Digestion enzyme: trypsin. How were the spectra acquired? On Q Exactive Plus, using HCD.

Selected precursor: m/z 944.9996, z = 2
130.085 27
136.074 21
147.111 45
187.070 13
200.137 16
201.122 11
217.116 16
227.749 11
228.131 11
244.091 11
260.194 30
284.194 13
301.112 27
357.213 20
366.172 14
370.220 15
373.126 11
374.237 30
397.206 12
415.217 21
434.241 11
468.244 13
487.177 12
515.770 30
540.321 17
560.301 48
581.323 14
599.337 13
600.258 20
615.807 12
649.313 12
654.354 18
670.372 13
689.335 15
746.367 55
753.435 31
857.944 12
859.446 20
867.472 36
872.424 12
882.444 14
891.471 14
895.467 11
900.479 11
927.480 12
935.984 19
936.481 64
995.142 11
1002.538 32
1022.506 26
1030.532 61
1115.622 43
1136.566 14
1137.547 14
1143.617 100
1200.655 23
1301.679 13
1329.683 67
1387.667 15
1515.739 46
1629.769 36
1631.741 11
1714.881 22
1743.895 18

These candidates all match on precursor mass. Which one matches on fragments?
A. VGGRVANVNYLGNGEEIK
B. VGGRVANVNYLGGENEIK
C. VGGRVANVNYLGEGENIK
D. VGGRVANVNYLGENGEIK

Option C.

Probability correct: 99%
Peak labels: b11 = 1143.617, b13 = 1329.683, precursor-NH3(2+) = 936.481, b10 = 1030.532, y7 = 746.367, y5 = 560.301, b15 = 1515.739, y1 = 147.111, a11 = 1115.622, b9 = 867.472, b16 = 1629.769, a10 = 1002.538, b8 = 753.435, b10(2+) = 515.770, y2 = 260.194, y3 = 374.237, int. GEN = 301.112, y1-NH3 = 130.085, y9 = 1022.506, b12 = 1200.655, y16-H2O = 1714.881, imm(Y) = 136.074, y3-NH3 = 357.213, y8 = 859.446, precursor-H2O(2+) = 935.984, b7 = 654.354, b6 = 540.321, int. NI-CO = 200.137, b4 = 370.220, y6 = 689.335, y10 = 1136.566, int. GE = 187.070, a13 = 1301.679, y16-H2O(2+) = 857.944, y17(2+) = 895.467, int. EN = 244.091, b9(2+) = 434.241, int. NI = 228.131